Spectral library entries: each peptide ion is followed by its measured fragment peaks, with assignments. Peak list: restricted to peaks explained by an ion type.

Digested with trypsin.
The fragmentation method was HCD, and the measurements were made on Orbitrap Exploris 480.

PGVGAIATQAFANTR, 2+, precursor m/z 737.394
155.082 64 b(2)
175.120 22 y(1)
242.150 40 GAI internal
254.150 28 b(3)
311.171 16 b(4)
313.187 94 GAIA internal
354.214 29 a(5)
382.208 39 b(5)
679.354 24 y(6)
807.412 22 y(7)
908.458 53 y(8)
979.495 100 y(9)
1092.580 51 y(10)
1163.612 18 y(11)
1220.637 51 y(12)
P(correct): 99%

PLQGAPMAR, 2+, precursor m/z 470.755
158.093 4 y(1)-NH3
175.119 14 y(1)
183.149 100 a(2)
186.087 3 QG internal
211.144 28 b(2)
226.118 2 GAP internal
229.101 2 PM internal
229.129 2 y(2)-NH3
237.629 9 y(4)^2+
242.150 4 LQ internal
246.156 3 y(2)
257.125 4 QGA internal
300.137 2 APM internal
311.207 2 a(3)
339.204 10 b(3)
365.688 2 y(7)^2+
377.200 2 y(3)
457.223 11 y(4)-NH3
474.249 26 y(4)
545.285 7 y(5)
602.308 70 y(6)
713.342 24 y(7)-NH3
730.366 99 y(7)
826.429 2 y(8)-NH3
843.451 36 y(8)
P(correct): 99%